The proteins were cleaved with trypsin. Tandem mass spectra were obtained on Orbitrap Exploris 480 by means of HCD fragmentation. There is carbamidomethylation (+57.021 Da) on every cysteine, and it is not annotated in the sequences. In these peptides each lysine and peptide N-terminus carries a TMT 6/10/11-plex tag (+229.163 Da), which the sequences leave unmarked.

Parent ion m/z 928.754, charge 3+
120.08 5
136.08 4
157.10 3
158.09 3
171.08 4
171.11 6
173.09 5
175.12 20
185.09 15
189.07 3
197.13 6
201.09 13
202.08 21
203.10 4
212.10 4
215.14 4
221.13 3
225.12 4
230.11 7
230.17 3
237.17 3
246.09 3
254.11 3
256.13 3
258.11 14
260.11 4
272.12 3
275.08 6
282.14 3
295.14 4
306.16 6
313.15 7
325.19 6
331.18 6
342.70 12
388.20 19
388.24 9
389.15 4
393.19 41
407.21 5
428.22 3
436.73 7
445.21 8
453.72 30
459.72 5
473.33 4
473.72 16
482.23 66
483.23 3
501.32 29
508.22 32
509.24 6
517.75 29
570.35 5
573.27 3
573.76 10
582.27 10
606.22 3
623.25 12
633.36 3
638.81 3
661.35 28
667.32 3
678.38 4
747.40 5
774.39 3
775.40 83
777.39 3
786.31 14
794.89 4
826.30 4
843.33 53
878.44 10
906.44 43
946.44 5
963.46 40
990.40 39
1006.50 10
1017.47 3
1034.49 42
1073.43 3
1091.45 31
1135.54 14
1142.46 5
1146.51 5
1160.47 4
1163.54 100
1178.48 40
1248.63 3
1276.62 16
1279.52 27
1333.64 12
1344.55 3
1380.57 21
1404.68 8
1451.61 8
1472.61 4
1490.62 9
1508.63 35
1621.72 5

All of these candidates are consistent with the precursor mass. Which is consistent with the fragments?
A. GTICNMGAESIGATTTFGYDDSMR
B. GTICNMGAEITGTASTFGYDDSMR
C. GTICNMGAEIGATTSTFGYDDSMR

Result: C, GTICNMGAEIGATTSTFGYDDSMR. Matched b and y ions: 19 for A, 22 for B and 26 for C.

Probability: 0.99
Fragment assignments: {"y_1 +R": 175.12, "y_2 +M": 306.16, "y_3 +S": 393.19, "y_4 +D": 508.22, "y_5 +D": 623.25, "y_6 +Y": 786.31, "y_7 +G": 843.33, "y_8 +F": 990.40, "y_9 +T": 1091.45, "y_10 +S": 1178.48, "y_11 +T": 1279.52, "y_12 +T": 1380.57, "y_13 +A": 1451.61, "y_14 +G": 1508.63, "y_15 +I": 1621.72, "b_2 +GT": 388.24, "b_3 +I": 501.32, "b_4 +C": 661.35, "b_5 +N": 775.40, "b_6 +M": 906.44, "b_7 +G": 963.46, "b_8 +A": 1034.49, "b_9 +E": 1163.54, "b_10 +I": 1276.62, "b_11 +G": 1333.64, "b_12 +A": 1404.68, "y_1-NH3": 158.09, "y_5-NH3": 606.22, "y_7-NH3": 826.30, "y_9-H2O": 1073.43, "y_10-H2O": 1160.47, "y_14-H2O": 1490.62, "b_7-NH3": 946.44, "b_8-NH3": 1017.47, "b_9-NH3": 1146.51, "a_3": 473.33, "a_4": 633.36, "a_5": 747.40, "a_6": 878.44, "a_8": 1006.50, "a_9": 1135.54, "a_10": 1248.63, "internal-IG": 171.11, "internal-AT": 173.09, "internal-TT-H2O": 185.09, "internal-MG": 189.07, "internal-TI-H2O": 197.13, "internal-AE": 201.09, "internal-TT": 203.10, "internal-GAT-H2O": 212.10, "internal-TI": 215.14, "internal-GAT": 230.11, "internal-NM": 246.09, "internal-GAE": 258.11, "internal-MGA": 260.11, "internal-CN": 275.08, "internal-MGAE": 389.15, "immonium F": 120.08, "immonium Y": 136.08, "whole tag": 230.17}